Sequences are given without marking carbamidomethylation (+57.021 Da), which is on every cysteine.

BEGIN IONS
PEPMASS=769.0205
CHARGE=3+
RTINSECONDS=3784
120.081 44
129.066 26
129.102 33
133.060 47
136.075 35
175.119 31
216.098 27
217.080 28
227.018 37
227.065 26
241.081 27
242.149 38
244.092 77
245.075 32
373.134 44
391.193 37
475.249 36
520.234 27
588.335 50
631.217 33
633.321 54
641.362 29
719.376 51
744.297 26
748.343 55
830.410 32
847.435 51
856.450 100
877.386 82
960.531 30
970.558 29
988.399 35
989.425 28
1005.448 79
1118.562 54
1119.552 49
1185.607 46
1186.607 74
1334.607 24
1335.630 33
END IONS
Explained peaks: 475.25 y4, 588.34 y5 +L, 719.38 y6 +M, 847.44 y7 +Q, 244.09 b2 +DQ, 373.13 b3 +E, 631.22 b5 +EE, 744.30 b6 +L, 129.10 y1-H2O, 830.41 y7-NH3, 227.07 b2-NH3, 216.10 a2
Rank 1: DQEEELDEQAGTIQMLEQAK
Probability: 90%
Elemental formula: C94H153N25O40S; Calculated mass: 2304.0427 Da; Share of listed intensity explained: 29%; Backbone bonds with an ion: 8 of 19; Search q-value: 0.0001; Source protein: Unconventional myosin-XVIIIa (MYO18A, Q92614); Position in protein: 1553-1572

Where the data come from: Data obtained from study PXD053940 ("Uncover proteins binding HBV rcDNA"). Source organism: Homo sapiens. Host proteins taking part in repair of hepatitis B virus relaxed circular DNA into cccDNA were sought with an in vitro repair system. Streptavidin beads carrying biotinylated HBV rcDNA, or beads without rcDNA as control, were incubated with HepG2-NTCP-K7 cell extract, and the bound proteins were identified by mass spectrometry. Experimental condition: strain: HepG2-NTCP-K7; material: cell extract; time: 5 min; extract: streptavidin bead pull-down, urea elution. Proteins were subjected to digestion with trypsin. Mass spectrometer Orbitrap Exploris 480, fragmentation HCD.